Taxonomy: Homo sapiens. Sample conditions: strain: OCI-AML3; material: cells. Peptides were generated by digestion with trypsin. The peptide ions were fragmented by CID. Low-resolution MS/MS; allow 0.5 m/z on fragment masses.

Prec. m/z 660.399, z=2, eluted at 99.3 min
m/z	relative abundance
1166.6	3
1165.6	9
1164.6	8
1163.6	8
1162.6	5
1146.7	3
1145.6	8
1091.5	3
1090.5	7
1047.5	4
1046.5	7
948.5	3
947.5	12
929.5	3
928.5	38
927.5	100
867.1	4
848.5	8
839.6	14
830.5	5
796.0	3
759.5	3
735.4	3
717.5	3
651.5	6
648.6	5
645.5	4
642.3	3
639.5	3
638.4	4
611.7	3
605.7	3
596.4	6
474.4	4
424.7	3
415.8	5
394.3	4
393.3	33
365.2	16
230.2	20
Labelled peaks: y7 759.5 | y8 2+ +A 415.8 | y9 +P 927.5 | b1 +[TMT6plex]-Y 393.3 | b5 735.4 | b6 +L 848.5 | b7 +V 947.5 | b8 +V 1046.5 | b9 +V 1145.6 | b5-H2O 717.5 | a1 365.2 | prec-H2O 2+ 651.5 | b1 M+1 394.3 | y9 M+1 928.5 | b7 M+1 948.5 | b8 M+1 1047.5 | b9 M+1 1146.7
Putative peptide: [TMT6plex]-YPASSLVVVR, 99%
Mods: a TMT 6/10/11-plex tag on the N-terminus
Molecular formula: C58[13C]4H103N14[15N]O16
Matched intensity: 66%
From protein: Transmembrane protein 59 (TMEM59, Q9BXS4)
Protein positions: 291-300
Observed mass: 1318.783 Da